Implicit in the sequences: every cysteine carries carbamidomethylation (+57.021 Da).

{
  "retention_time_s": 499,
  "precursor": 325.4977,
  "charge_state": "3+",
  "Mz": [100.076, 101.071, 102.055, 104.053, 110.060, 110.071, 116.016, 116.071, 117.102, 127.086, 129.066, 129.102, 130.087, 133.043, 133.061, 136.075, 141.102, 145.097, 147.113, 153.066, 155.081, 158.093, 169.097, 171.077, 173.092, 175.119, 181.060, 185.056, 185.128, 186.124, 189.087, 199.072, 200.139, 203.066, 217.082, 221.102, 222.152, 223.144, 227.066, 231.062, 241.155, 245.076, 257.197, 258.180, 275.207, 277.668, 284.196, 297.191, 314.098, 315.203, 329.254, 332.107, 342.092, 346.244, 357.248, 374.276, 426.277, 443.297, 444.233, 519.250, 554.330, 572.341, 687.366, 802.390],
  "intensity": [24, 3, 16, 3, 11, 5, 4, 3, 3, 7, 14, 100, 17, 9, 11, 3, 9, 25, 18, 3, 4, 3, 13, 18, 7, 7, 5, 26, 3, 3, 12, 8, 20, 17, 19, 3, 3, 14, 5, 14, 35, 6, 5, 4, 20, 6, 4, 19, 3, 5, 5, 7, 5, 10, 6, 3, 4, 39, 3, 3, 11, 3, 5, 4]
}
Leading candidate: ATDDEPAKK
Probability correct: 99%
Monoisotopic mass: 973.4716 Da | Precursor error: -0.4 ppm | Share of listed intensity explained: 46% | Protein: Large ribosomal subunit protein uL22 (RpL17, Q9W3W8) | Location: 160-168
Identified fragments: 102.055 is immonium E; 129.102 is y1-H2O; 130.087 is y1-NH3; 145.097 is a2; 147.113 is y1; 155.081 is b2-H2O; 173.092 is b2; 222.152 is y4++; 257.197 is y2-H2O; 258.180 is y2-NH3; 275.207 is y2; 277.668 is y5-H2O++; 297.191 is internal-PAK; 314.098 is internal-TDD-H2O; 332.107 is internal-TDD; 346.244 is y3; 443.297 is y4; 554.330 is y5-H2O; 572.341 is y5; 687.366 is y6; 802.390 is y7

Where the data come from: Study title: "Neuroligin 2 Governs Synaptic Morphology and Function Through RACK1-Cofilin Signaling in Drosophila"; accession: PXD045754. Sample species: Drosophila melanogaster. Cleavage enzyme: trypsin. Mass spectrometer: Q Exactive. Fragmentation method: HCD.